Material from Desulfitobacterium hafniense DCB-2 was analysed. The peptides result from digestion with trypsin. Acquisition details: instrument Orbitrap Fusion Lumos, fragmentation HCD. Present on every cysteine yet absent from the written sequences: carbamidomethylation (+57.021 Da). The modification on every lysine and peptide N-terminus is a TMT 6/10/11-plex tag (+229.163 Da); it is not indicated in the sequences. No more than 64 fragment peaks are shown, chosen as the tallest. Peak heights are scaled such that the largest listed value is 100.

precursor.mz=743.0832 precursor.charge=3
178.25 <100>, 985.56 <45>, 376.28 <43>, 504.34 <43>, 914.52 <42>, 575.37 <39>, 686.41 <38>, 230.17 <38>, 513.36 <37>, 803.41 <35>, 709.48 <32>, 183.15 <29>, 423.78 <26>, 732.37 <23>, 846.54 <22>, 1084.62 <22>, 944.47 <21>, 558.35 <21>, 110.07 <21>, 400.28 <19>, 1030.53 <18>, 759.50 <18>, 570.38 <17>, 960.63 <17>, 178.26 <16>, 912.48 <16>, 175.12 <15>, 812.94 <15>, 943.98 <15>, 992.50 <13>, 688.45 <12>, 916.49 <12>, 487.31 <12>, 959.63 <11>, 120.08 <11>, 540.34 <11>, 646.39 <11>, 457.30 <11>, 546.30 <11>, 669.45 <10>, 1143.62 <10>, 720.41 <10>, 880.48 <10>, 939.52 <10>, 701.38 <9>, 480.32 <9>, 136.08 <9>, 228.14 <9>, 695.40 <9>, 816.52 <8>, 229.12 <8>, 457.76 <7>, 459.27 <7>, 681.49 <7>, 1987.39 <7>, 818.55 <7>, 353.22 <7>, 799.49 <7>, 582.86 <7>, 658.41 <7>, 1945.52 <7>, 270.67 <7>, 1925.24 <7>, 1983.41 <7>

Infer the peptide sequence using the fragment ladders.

The precursor's neutral mass is 2226.228 Da, given m/z 743.0832 and charge 3+.

We read the y series from the C-terminus, starting from water plus a proton (19.018):
y1 175.12: +156.10 = R
y? 459.27: +284.15 = tentatively Q + R, order unknown
y? 546.30: +87.03 = S
y? 732.37: +186.07 = tentatively W, or A + D, or E + G, order unknown
y? 803.41: +71.04 = A
y? 916.49: +113.08 = L/I
y? 1030.53: +114.04 = N
y? 1143.62: +113.09 = L/I
The last y ion falls 1083.62 short of MH+, which corresponds to residues left unassigned

Reading the b ions from the N-terminus, with a proton (1.007) as the start:
b2 457.30: +456.29 = tentatively A + R, or L/I + N, or Q + V, after taking off the terminal +229.16, order unknown
b3 558.35: +101.05 = T
b4 686.41: +128.06 = Q
b5 799.49: +113.08 = L/I
b6 914.52: +115.03 = D
b7 985.56: +71.04 = A
b8 1084.62: +99.06 = V

Sequence with mass gaps: (456.29 Da)TQLDAVLNLA(186.07 Da)S(284.15 Da)R. I and L are not distinguished.

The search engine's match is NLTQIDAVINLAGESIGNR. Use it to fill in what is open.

456.29 = (+229.16)-NL (calculated 456.290)
186.07 = GE (calculated 186.064)
284.15 = IGN (calculated 284.148)
Total: 2226.217 Da calculated, 2226.228 Da from the precursor.

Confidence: very strong
Peak assignments: 985.56 is b7, 914.52 is b6, 686.41 is b4, 230.17 is intact tag, 803.41 is y8, 732.37 is y7, 1084.62 is b8, 558.35 is b3, 1030.53 is y10, 175.12 is y1, 916.49 is y9, 540.34 is b3-H2O, 457.30 is b2, 546.30 is y5, 1143.62 is y11, 459.27 is y4, 799.49 is b5, 658.41 is a4